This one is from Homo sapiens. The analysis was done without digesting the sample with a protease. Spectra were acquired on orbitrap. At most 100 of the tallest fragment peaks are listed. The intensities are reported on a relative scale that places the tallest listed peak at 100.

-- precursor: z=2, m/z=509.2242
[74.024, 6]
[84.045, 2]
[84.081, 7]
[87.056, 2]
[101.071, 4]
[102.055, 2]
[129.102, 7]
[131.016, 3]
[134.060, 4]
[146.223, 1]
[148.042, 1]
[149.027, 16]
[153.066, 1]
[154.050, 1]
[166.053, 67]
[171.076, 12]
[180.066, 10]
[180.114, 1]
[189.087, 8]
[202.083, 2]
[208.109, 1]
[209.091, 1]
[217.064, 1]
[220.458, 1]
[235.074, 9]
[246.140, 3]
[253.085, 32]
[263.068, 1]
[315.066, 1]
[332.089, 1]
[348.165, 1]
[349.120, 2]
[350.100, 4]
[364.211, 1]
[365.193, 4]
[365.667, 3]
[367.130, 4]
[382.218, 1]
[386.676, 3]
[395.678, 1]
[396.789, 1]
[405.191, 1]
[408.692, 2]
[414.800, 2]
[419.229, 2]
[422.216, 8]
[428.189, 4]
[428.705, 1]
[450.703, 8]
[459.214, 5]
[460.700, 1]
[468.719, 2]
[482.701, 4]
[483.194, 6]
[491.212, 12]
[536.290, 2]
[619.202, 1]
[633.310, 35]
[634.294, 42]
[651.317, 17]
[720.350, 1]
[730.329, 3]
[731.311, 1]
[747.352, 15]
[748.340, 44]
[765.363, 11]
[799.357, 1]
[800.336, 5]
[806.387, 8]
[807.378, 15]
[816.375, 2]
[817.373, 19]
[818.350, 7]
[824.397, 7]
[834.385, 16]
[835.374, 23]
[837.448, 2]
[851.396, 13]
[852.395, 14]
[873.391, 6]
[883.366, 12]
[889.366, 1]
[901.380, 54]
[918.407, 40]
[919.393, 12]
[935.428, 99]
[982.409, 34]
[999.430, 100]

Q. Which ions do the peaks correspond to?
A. y1 +M[+15.9949] = 166.053, y2 +S = 253.085, y3 +N = 367.130, y8 = 889.366, b3 +QPR = 382.218, b5 +GP = 536.290, b6 +D = 651.317, b7 +N = 765.363, b8 +S = 852.395, y1-CH4SO = 102.055, y1-H2O = 148.042, y2-CH4SO = 189.087, y2-H2O = 235.074, y3-H2O = 349.120, y3-NH3 = 350.100, y6-NH3 = 619.202, b2-H2O = 208.109, b2-NH3 = 209.091, b3-H2O = 364.211, b3-NH3 = 365.193, b4-NH3 = 422.216, b6-H2O = 633.310, b6-NH3 = 634.294, b7-H2O = 747.352, b7-NH3 = 748.340, b8-H2O = 834.385, b8-NH3 = 835.374, a1 = 101.071, a8 = 824.397, immonium Q-NH3 = 84.045, immonium N = 87.056

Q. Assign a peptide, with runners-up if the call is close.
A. QPRGPDNSM[+15.9949]
Probability correct: 0.99

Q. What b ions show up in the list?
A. b3, b5, b6, b7 and b8.

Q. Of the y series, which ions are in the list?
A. y1, y2, y3 and y8.

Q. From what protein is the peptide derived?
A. Cold shock domain-containing protein E1 (CSDE1, O75534), residues 775 to 783.